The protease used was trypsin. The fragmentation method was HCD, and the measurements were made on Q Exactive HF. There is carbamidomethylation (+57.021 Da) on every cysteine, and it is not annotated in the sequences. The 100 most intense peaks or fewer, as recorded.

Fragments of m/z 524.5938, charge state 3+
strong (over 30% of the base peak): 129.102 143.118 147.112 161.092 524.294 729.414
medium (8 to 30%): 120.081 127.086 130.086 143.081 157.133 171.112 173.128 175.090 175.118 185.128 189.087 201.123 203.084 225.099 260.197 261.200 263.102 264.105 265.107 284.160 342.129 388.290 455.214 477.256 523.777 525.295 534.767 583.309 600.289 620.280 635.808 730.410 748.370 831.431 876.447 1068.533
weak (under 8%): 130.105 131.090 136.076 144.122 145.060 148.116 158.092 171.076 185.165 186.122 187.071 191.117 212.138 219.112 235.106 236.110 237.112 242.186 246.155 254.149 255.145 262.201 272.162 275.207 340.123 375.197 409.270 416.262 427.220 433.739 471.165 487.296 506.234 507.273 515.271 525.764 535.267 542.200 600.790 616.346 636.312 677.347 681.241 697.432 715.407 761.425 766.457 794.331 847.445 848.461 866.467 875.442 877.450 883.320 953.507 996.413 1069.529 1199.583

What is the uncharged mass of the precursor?
1570.760 Da = 3 × (m/z − 1.00728).

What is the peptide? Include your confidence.
TSLAMN[Deamidated]SHPEDLKK
Assignment confidence: confident

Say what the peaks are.
129.102,y1-H2O
130.086,y1-NH3
130.105,y1-H2O M+1
131.090,y1-NH3 M+1
147.112,y1
148.116,y1 M+1
161.092,a2
171.076,b2-H2O
189.087,b2
254.149,internal-SLA-H2O
272.162,internal-SLA
275.207,y2
284.160,b3-H2O
340.123,internal-N[Deamidated]SH
342.129,internal-PED
388.290,y3
433.739,y7(2+)
455.214,internal-PEDL
471.165,internal-MN[Deamidated]SH
477.256,y8(2+)
534.767,y9(2+)
535.267,y9(2+) M+1
583.309,internal-PEDLK
600.289,y10(2+)
600.790,y10(2+) M+1
635.808,y11(2+)
636.312,y11(2+) M+1
729.414,y6
848.461,y7-H2O
866.467,y7
953.507,y8
1068.533,y9
1069.529,y9 M+1
1199.583,y10

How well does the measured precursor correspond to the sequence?
By calculation the m/z is 524.5960, which means an error of -4.2 ppm.

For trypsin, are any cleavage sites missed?
The count is 1, after K13.

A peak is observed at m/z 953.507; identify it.
m/z 953.507, ion y8, the last 8 residues (SHPEDLKK), charge 1+.